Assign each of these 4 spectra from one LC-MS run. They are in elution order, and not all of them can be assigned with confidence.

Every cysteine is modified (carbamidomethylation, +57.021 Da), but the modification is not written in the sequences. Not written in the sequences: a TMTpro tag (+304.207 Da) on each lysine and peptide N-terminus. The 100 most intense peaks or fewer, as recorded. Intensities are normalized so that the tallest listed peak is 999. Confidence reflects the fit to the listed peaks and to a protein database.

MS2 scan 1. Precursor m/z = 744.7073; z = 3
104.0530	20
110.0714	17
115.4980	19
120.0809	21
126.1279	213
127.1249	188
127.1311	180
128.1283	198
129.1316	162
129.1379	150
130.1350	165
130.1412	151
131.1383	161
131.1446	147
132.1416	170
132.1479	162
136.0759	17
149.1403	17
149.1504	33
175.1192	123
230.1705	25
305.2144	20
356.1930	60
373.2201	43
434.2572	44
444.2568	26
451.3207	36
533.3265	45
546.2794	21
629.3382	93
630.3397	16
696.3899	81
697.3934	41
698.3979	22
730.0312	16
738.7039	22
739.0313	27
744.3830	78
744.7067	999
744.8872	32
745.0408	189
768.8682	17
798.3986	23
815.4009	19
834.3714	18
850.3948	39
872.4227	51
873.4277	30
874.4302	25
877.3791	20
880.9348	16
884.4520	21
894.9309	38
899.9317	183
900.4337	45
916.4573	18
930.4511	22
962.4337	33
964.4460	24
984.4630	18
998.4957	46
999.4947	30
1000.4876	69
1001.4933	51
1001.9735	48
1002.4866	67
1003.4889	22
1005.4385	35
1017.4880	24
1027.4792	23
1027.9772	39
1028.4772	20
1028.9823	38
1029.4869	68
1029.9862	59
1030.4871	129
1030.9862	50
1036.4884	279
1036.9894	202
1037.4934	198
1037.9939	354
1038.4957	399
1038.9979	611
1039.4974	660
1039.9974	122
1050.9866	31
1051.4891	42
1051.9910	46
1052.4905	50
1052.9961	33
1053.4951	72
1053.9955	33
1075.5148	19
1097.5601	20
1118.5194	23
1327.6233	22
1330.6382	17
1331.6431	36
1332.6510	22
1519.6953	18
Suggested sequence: unassigned
Measured neutral mass: 2231.100 Da

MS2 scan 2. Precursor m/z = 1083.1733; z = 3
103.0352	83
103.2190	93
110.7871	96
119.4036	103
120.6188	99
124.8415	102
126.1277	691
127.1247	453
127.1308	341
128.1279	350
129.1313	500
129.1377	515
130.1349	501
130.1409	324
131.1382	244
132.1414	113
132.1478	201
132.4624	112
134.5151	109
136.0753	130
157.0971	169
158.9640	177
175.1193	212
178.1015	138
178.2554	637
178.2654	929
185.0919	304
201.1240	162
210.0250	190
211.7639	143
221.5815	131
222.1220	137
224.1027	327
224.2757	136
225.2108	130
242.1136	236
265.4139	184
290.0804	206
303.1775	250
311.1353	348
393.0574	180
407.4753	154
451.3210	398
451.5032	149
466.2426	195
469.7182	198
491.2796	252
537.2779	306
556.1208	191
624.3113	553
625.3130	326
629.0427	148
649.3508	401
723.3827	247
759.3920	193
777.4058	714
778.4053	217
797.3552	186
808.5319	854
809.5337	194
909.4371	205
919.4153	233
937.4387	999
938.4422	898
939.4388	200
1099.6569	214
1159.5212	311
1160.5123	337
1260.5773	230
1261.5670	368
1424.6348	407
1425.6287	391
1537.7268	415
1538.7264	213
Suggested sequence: ADGTQCPSGSSGTTVIYTCEFVSAYGAR as its M+1 isotope, 90%
Calculated mass: 3245.4930 Da
Explained intensity: 54%
Cleavages seen: 12 of 27
Protein: Adhesion G protein-coupled receptor F5 (Adgrf5, G5E8Q8)
Organism: Mus musculus
Measured neutral mass: 3246.498 Da (M+1 peak)
Peak identities: 126.1277: reporter; 127.1247: reporter; 127.1308: reporter; 128.1279: reporter; 129.1313: reporter; 129.1377: reporter; 130.1349: reporter; 130.1409: reporter; 131.1382: reporter; 132.1414: reporter; 132.1478: reporter; 136.0753: imm Y; 175.1193: y1; 224.1027: int PSG-H2O; 242.1136: int PSG; 303.1775: y3; 466.2426: y4; 491.2796: b2; 537.2779: y5; 624.3113: y6; 625.3130: y6 M+1; 649.3508: b4; 723.3827: y7; 759.3920: b5-H2O; 777.4058: b5; 778.4053: b5 M+1; 919.4153: y26³⁺; 937.4387: b6; 938.4422: b6 M+1; 939.4388: b6 M+2; 1159.5212: y10; 1260.5773: y11

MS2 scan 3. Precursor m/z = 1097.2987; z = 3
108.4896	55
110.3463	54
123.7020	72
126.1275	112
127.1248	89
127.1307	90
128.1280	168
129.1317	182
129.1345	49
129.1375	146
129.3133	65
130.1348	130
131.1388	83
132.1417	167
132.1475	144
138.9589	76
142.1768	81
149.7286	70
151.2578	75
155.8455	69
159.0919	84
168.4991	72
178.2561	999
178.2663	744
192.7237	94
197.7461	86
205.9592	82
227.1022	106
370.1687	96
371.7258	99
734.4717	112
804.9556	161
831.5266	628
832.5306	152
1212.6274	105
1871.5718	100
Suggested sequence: EKEELIEEWQPEPLVPPVSK as its M+1 isotope, 60%
Measured neutral mass: 3288.874 Da (M+1 peak)
Peak identities: 126.1275: reporter; 127.1248: reporter; 127.1307: reporter; 128.1280: reporter; 129.1317: reporter; 129.1345: reporter; 129.1375: reporter; 130.1348: reporter; 131.1388: reporter; 132.1417: reporter; 132.1475: reporter; 159.0919: imm W; 734.4717: y4; 804.9556: b8²⁺; 831.5266: y5; 832.5306: y5 M+1

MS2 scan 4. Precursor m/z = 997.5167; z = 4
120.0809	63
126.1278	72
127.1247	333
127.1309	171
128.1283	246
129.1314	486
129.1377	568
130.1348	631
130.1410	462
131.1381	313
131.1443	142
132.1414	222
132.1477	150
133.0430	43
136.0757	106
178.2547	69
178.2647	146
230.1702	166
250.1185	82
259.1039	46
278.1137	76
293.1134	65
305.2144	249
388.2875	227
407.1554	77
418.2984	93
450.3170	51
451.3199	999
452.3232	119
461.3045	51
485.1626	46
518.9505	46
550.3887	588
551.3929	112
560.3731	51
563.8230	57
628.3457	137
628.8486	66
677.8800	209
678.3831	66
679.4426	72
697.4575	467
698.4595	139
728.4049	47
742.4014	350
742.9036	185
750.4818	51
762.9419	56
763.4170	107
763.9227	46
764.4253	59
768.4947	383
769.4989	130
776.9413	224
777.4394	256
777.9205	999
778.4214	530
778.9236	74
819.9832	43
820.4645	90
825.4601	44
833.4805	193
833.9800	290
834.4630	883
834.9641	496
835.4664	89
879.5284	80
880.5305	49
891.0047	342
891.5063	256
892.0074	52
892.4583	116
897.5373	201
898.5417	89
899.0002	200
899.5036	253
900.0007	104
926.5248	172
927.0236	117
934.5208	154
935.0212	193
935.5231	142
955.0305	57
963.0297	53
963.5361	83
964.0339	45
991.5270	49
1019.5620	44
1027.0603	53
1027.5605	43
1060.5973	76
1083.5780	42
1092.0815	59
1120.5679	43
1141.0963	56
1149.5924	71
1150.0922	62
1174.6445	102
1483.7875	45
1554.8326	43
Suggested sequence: MKEEEVEALLAGQEDSNGCINYEAFVK as its M+1 isotope, 85%; MKEEEVEALLAGQEDSN[Deamidated]GCINYEAFVK, 10%
Either deamidation, or the instrument picked a heavier isotope.
Calculated mass: 3985.0271 Da
Explained intensity: 77%
Cleavages seen: 18 of 26
Protein: Myosin light chain 1/3, skeletal muscle isoform (Myl1, P05977)
Organism: Mus musculus
Measured neutral mass: 3986.038 Da (M+1 peak)
Peak identities (first sequence): 120.0809: imm F; 126.1278: reporter; 127.1247: reporter; 127.1309: reporter; 128.1283: reporter; 129.1314: reporter; 129.1377: reporter; 130.1348: reporter; 130.1410: reporter; 131.1381: reporter; 131.1443: reporter; 132.1414: reporter; 132.1477: reporter; 133.0430: imm C(cam); 136.0757: imm Y; 250.1185: int NY-CO; 259.1039: int SNG; 278.1137: int NY; 293.1134: int YE; 305.2144: intact tag; 407.1554: int NYE; 451.3199: y1; 452.3232: y1 M+1; 550.3887: y2; 551.3929: y2 M+1; 563.8230: b4²⁺; 628.3457: b5²⁺; 628.8486: b5²⁺ M+1; 677.8800: b6²⁺; 678.3831: b6²⁺ M+1; 679.4426: y3-H2O; 697.4575: y3; 698.4595: y3 M+1; 742.4014: b7²⁺; 742.9036: b7²⁺ M+1; 750.4818: y4-H2O; 768.4947: y4; 769.4989: y4 M+1; 777.9205: b8²⁺; 778.4214: b8²⁺ M+1; 778.9236: b8²⁺ M+2; 825.4601: b9-H2O²⁺; 834.4630: b9²⁺; 834.9641: b9²⁺ M+1; 835.4664: b9²⁺ M+2; 879.5284: y5-H2O; 880.5305: y5-H2O M+1; 891.0047: b10²⁺; 891.5063: b10²⁺ M+1; 892.0074: b10²⁺ M+2; 897.5373: y5; 898.5417: y5 M+1; 926.5248: b11²⁺; 927.0236: b11²⁺ M+1; 955.0305: b12²⁺; 1060.5973: y6; 1083.5780: b14²⁺; 1141.0963: b15²⁺; 1174.6445: y7; 1483.7875: b7; 1554.8326: b8

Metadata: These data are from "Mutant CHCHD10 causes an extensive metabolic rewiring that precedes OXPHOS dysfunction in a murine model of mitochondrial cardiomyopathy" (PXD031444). The sample is from Mus musculus. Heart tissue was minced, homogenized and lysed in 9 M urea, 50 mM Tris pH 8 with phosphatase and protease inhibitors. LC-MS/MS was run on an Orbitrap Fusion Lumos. Sample details: material: heart. Digestion: trypsin. MS instrument: Orbitrap Fusion Lumos | fragmentation: HCD.